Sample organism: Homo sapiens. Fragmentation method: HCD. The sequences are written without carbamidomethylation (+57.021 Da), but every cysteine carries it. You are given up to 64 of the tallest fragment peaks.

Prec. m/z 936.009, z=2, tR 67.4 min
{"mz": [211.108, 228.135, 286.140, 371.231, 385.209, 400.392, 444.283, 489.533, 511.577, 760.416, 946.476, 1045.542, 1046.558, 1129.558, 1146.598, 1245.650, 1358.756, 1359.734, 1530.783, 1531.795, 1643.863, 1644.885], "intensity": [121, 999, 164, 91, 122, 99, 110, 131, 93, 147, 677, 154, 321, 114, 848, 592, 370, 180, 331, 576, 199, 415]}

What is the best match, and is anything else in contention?
VQIGDIVTVGECRPLSK, almost certain, 99%

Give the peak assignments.
- 444.283: y4
- 760.416: y6
- 946.476: y8
- 1045.542: y9
- 1146.598: y10
- 1245.650: y11
- 1358.756: y12
- 1530.783: y14
- 1643.863: y15
- 228.135: b2
- 1129.558: y10-NH3
- 211.108: b2-NH3
- 286.140: IGD internal
- 385.209: GDIV internal
- 1531.795: y14 M+1